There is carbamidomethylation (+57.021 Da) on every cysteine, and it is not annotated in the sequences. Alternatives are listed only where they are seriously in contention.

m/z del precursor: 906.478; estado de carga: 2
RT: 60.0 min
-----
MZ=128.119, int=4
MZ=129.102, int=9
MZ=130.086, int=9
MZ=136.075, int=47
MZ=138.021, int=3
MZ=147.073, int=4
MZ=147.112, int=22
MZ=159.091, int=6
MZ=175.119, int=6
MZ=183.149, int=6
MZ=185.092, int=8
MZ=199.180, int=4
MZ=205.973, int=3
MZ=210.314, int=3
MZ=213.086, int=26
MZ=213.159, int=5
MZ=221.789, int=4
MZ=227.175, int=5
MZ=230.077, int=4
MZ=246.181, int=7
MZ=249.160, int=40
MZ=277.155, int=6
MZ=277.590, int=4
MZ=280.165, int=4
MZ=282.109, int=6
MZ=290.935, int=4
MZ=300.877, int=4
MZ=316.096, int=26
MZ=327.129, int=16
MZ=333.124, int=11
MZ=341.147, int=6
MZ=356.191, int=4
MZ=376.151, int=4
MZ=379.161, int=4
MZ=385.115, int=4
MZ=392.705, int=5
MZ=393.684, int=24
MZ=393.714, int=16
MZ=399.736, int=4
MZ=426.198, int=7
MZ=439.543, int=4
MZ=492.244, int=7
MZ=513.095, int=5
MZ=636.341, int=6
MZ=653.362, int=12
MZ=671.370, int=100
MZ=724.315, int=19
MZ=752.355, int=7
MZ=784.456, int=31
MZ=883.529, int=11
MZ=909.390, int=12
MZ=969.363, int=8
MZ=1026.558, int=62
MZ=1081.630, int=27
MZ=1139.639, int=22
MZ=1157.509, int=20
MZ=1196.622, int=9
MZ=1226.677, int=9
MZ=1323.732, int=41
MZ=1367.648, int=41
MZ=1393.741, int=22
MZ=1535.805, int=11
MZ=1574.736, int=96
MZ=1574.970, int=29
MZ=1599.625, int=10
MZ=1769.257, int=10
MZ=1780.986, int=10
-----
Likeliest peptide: YLPDPSLNQLPNDVVK
Confidence in the match: 0.99
Runners-up: none
Mods: none
Explained intensity: 48%
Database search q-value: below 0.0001
Observed mass: 1810.941 Da
Explained peaks:
y6 671.370
y9 1026.558
Imm-Y 136.075
y12 1323.732
a2 249.160
y7 784.456
internal PD 213.086
y1 147.112
y10 1139.639
internal PND 327.129
y6-H2O 653.362
y14 1535.805
y1-NH3 130.086
y1-H2O 129.102
y11 1226.677
internal PS 185.092
y2 246.181
internal PNDV 426.198
b2 277.155
b3-H2O 356.191
internal ND 230.077
Probably mixed in: QGM[+15.9949]LPLTFANPSDYDK (2+), giving b3 333.124, y6 724.315, y8 909.390, y10 1157.509, y12 1367.648

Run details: Organism of origin: Schistosoma mansoni. Sample details: material: esophageal fragment of adult worm; time: adult, 45 days after mouse infection. The digestion used trypsin. Data were collected on Q Exactive HF.